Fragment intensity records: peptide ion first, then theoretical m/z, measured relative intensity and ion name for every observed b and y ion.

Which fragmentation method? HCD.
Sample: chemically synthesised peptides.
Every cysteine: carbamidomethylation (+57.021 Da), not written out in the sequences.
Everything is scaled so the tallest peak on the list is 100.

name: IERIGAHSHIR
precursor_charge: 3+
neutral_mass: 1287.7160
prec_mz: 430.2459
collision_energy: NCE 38
mz_array: [175.119, 213.135, 243.134, 256.651, 288.203, 325.180, 389.209, 399.235, 425.262, 432.738, 445.751, 501.267, 512.294, 523.802, 569.341, 588.323, 640.378, 649.353, 777.411, 890.495]
intensity_array: [82, 20, 3, 13, 36, 11, 9, 23, 43, 2, 3, 2, 100, 9, 22, 25, 75, 13, 17, 3]
label: ["y1", "y3^2", "b2", "y4^2", "y2", "y5^2", "y7^2", "b3", "y3", "b8^2", "y8^2", "b9^2", "y4", "y9^2", "b5", "y10^2", "b6", "y5", "y7", "y8"]

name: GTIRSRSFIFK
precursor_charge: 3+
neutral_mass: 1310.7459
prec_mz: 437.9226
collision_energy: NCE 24
mz_array: [147.113, 294.181, 336.201, 442.753, 453.251, 509.793, 583.327, 641.366]
intensity_array: [16, 5, 3, 1, 10, 45, 100, 1]
label: ["y1", "y2", "b6^2", "y7^2", "b8^2", "b9^2", "b10^2", "y5"]

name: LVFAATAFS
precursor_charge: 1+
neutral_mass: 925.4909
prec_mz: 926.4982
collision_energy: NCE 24
mz_array: [360.228, 425.203, 431.265, 496.240, 502.302, 567.277, 603.350, 674.387, 714.346, 821.456]
intensity_array: [3, 3, 9, 8, 30, 6, 34, 97, 13, 100]
label: ["b3", "y4", "b4", "y5", "b5", "y6", "b6", "b7", "y7", "b8"]

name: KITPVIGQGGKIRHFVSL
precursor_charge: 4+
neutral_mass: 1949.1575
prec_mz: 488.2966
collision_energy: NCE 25
mz_array: [132.102, 219.134, 242.186, 270.181, 326.723, 343.234, 355.234, 414.575, 433.582, 440.287, 465.271, 471.277, 528.819, 536.651, 539.355, 544.995, 557.330, 570.333, 578.018, 607.028, 608.028, 621.359, 649.870, 652.439, 706.412, 709.461, 804.473]
intensity_array: [9, 19, 2, 2, 3, 6, 3, 2, 9, 16, 1, 14, 2, 5, 61, 5, 16, 4, 34, 25, 3, 16, 100, 7, 40, 2, 2]
label: ["y1", "y2", "b2", "b5^2", "b6^2", "b3", "b7^2", "y11^3", "y12^3", "b4", "y4", "y13^3", "y9^2", "y15^3", "b5", "b15^3", "y10^2", "y16^3", "b16^3", "b17^3", "y17^3", "y11^2", "y12^2", "b6", "y13^2", "b7", "y15^2"]

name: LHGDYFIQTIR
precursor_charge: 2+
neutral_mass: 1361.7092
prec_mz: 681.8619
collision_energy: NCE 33
mz_array: [175.119, 251.150, 288.203, 308.172, 389.251, 423.199, 517.309, 586.262, 625.320, 630.393, 733.330, 777.462, 846.414, 940.525, 1055.552, 1112.573, 1249.632]
intensity_array: [12, 79, 3, 8, 4, 5, 8, 2, 63, 9, 4, 14, 1, 28, 14, 100, 1]
label: ["y1", "b2", "y2", "b3", "y3", "b4", "y4", "b5", "y10^2", "y5", "b6", "y6", "b7", "y7", "y8", "y9", "y10"]

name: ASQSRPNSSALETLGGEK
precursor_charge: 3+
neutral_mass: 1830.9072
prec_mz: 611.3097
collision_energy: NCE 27
mz_array: [147.113, 159.076, 276.155, 302.669, 314.164, 333.177, 390.198, 414.702, 423.732, 458.218, 493.736, 503.282, 530.268, 550.278, 604.330, 614.799, 651.830, 665.323, 729.881, 733.373, 741.364, 773.397, 828.396, 837.426, 846.457, 880.942, 915.428, 917.494, 986.465, 1004.526, 1099.549]
intensity_array: [8, 23, 2, 2, 2, 6, 37, 10, 15, 18, 29, 20, 15, 12, 67, 13, 8, 3, 12, 100, 3, 100, 26, 95, 66, 28, 19, 30, 45, 6, 7]
label: ["y1", "b2", "y2", "y6^2", "b6^2", "y3", "y4", "b8^2", "y8^2", "b9^2", "b10^2", "y5", "b5", "b11^2", "y6", "b12^2", "y13^2", "b13^2", "y14^2", "y7", "b7", "y15^2", "b8", "y16^2", "y8", "y17^2", "b9", "y9", "b10", "y10", "b11"]

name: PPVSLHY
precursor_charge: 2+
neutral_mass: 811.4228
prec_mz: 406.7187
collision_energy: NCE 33
mz_array: [182.081, 195.113, 294.181, 316.182, 319.140, 358.192, 381.213, 432.224, 494.297, 519.256, 618.325, 631.356, 715.377]
intensity_array: [21, 5, 10, 10, 100, 51, 21, 13, 34, 39, 23, 5, 55]
label: ["y1", "b2", "b3", "b6^2", "y2", "y6^2", "b4", "y3", "b5", "y4", "y5", "b6", "y6"]

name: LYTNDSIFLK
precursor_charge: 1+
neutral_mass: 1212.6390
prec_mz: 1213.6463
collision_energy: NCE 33
mz_array: [147.113, 260.197, 277.155, 378.202, 407.265, 492.245, 520.349, 607.272, 607.381, 694.304, 722.408, 807.388, 836.451, 937.499, 954.457, 1067.541, 1100.562]
intensity_array: [29, 32, 31, 22, 100, 9, 38, 36, 75, 51, 26, 23, 19, 42, 15, 6, 8]
label: ["y1", "y2", "b2", "b3", "y3", "b4", "y4", "b5", "y5", "b6", "y6", "b7", "y7", "y8", "b8", "b9", "y9"]

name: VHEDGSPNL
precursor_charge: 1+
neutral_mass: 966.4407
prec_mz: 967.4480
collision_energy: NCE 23
mz_array: [237.135, 343.198, 366.177, 481.204, 602.278, 625.258, 731.321, 836.353, 868.380]
intensity_array: [6, 12, 7, 13, 6, 100, 15, 15, 8]
label: ["b2", "y3", "b3", "b4", "y6", "b6", "y7", "b8", "y8"]

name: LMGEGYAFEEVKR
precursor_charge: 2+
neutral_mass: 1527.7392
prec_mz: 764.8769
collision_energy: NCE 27
mz_array: [175.119, 245.132, 302.153, 402.282, 431.196, 531.325, 549.783, 614.304, 642.815, 660.367, 708.335, 722.318, 807.436, 878.473, 1041.536, 1098.558, 1227.600, 1284.622]
intensity_array: [17, 25, 12, 8, 12, 12, 17, 12, 100, 38, 67, 8, 46, 71, 25, 58, 8, 71]
label: ["y1", "b2", "b3", "y3", "b4", "y4", "y9^2", "y10^2", "y11^2", "y5", "y12^2", "b7", "y6", "y7", "y8", "y9", "y10", "y11"]

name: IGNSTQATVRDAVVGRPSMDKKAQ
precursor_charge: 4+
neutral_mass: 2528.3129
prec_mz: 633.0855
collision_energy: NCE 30
mz_array: [147.076, 171.113, 218.114, 285.156, 346.208, 372.188, 474.303, 553.298, 586.321, 603.990, 608.827, 643.683, 658.361, 686.369, 693.880, 720.051, 720.371, 728.711, 749.062, 751.393, 787.076, 806.084, 807.403, 904.456, 905.482]
intensity_array: [25, 13, 5, 5, 4, 3, 5, 4, 4, 1, 3, 12, 3, 20, 3, 25, 27, 3, 29, 4, 39, 100, 9, 1, 1]
label: ["y1", "b2", "y2", "b3", "y3", "b4", "y4", "y15^3", "y16^3", "b18^3", "y11^2", "y18^3", "y12^2", "y19^3", "y13^2", "y20^3", "y6", "b21^3", "y21^3", "y14^2", "y22^3", "y23^3", "y7", "y8", "b18^2"]

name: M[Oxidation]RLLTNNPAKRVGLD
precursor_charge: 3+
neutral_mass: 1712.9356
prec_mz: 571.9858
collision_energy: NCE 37
mz_array: [134.045, 247.129, 304.150, 316.183, 344.211, 373.205, 379.730, 417.228, 428.256, 430.226, 485.277, 530.312, 542.299, 559.320, 592.823, 631.360, 649.365, 656.369, 687.415, 734.414, 745.403, 758.452, 855.505, 859.445, 969.548, 1083.591]
intensity_array: [20, 7, 7, 6, 4, 4, 3, 17, 90, 12, 8, 35, 8, 30, 4, 26, 4, 3, 57, 6, 51, 58, 100, 35, 7, 4]
label: ["y1", "y2", "y3", "b5^2", "y6^2", "b6^2", "y7^2", "b3", "y8^2", "b7^2", "y9^2", "b4", "y10^2", "y5", "y11^2", "b5", "y12^2", "b11^2", "y6", "b13^2", "b6", "y7", "y8", "b7", "y9", "y10"]

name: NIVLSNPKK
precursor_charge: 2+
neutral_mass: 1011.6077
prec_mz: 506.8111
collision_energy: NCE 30
mz_array: [147.113, 228.134, 327.203, 372.261, 393.248, 449.790, 486.303, 573.336, 686.420, 785.488]
intensity_array: [3, 41, 16, 10, 4, 3, 2, 15, 42, 100]
label: ["y1", "b2", "b3", "y3", "y7^2", "y8^2", "y4", "y5", "y6", "y7"]